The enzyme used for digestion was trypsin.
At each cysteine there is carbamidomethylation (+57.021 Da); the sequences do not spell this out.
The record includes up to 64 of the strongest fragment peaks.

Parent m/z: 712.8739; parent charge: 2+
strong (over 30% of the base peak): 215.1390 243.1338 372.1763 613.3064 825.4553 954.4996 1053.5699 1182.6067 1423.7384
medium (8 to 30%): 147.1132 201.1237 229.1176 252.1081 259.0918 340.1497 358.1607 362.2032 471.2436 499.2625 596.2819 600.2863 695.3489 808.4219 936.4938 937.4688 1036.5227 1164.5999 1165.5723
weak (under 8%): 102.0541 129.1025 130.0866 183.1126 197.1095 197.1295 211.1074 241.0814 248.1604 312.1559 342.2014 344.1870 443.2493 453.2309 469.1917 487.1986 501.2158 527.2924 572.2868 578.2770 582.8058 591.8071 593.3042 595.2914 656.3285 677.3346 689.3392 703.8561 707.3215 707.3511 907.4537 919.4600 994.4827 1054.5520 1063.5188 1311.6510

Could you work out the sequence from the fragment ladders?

Precursor m/z 712.8739, charge 2+, neutral mass 1423.733 Da.

For the y series, read from the C-terminus and start from water plus a proton (19.018):
y1 147.1132: +128.0954 = K
y2 248.1604: +101.0472 = T
y3 362.2032: +114.0428 = N
y4 499.2625: +137.0593 = H
y5 613.3064: +114.0439 = N
y7 825.4553: +212.1489 = tentatively L/I + V, order unknown
y8 954.4996: +129.0443 = E
y9 1053.5699: +99.0703 = V
y10 1182.6067: +129.0368 = E
y11 1311.6510: +129.0443 = E
Whole peptide (MH+) minus the last y ion: 113.09 = L/I

Series: b; read from: N-terminus; start: a proton (1.007):
b2 243.1338: +242.1265 = tentatively E + L/I, or K + N, order unknown
b3 372.1763: +129.0425 = E
b4 471.2436: +99.0673 = V
b5 600.2863: +129.0427 = E

Together the steps give LEEVE[212.1489]NHNTK, with each open stretch written as its mass. Read L as L or I.

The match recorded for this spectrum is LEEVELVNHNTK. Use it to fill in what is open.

LV weighs 212.152, for the gap of 212.1489.
Peptide mass: 1423.731 Da (calculated).

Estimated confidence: 0.99
Fragment matches: 102.0541 = immonium E, 129.1025 = y1-H2O+, 130.0866 = y1-NH3+, 147.1132 = y1+, 201.1237 = int(EV-CO), 211.1074 = int(EV-H2O), 215.1390 = a2+, 229.1176 = int(EV), 241.0814 = int(EE-H2O), 243.1338 = b2+, 248.1604 = y2+, 252.1081 = int(NH), 259.0918 = int(EE), 340.1497 = int(EEV-H2O), 342.2014 = int(VEL), 358.1607 = int(EEV), 362.2032 = y3+, 372.1763 = b3+, 443.2493 = a4+, 453.2309 = b4-H2O+, 471.2436 = b4+, 499.2625 = y4+, 527.2924 = y9++, 582.8058 = y10-H2O++, 591.8071 = y10++, 595.2914 = y5-H2O+, 596.2819 = y5-NH3+, 600.2863 = b5+, 613.3064 = y5+, 656.3285 = y11++, 808.4219 = y7-NH3+, 825.4553 = y7+, 936.4938 = y8-H2O+, 937.4688 = y8-NH3+, 954.4996 = y8+, 1053.5699 = y9+, 1164.5999 = y10-H2O+, 1165.5723 = y10-NH3+, 1182.6067 = y10+, 1311.6510 = y11+